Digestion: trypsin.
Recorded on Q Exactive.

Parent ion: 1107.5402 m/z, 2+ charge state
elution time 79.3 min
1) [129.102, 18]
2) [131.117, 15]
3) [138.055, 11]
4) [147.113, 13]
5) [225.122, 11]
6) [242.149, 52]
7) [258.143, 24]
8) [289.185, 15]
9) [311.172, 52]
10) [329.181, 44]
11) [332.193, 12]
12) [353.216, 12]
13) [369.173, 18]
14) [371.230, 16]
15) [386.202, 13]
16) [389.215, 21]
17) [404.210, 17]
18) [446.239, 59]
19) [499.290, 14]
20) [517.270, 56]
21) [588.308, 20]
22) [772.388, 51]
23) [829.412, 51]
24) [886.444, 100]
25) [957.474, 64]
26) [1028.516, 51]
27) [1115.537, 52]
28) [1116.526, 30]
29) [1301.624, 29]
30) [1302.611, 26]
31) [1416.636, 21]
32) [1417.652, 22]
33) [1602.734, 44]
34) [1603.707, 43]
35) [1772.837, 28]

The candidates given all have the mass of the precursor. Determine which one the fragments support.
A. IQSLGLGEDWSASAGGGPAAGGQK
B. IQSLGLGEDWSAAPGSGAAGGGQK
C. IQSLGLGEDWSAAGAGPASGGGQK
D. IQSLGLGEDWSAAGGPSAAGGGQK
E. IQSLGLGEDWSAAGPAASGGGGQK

IQSLGLGEDWSAAGGPSAAGGGQK, candidate D.

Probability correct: 99%
Explained peaks: 129.102 y1-H2O, 147.113 y1, 225.122 b2-NH3, 242.149 b2, 258.143 y2-NH3, 311.172 b3-H2O, 329.181 b3, 332.193 y3, 371.230 SLGL internal, 386.202 QSLG internal, 389.215 y4, 446.239 y5, 499.290 b5, 517.270 y6, 588.308 y7, 772.388 y9, 829.412 y10, 886.444 y11, 957.474 y12, 1028.516 y13, 1115.537 y14, 1301.624 y15, 1416.636 y16, 1602.734 y18, 1772.837 y20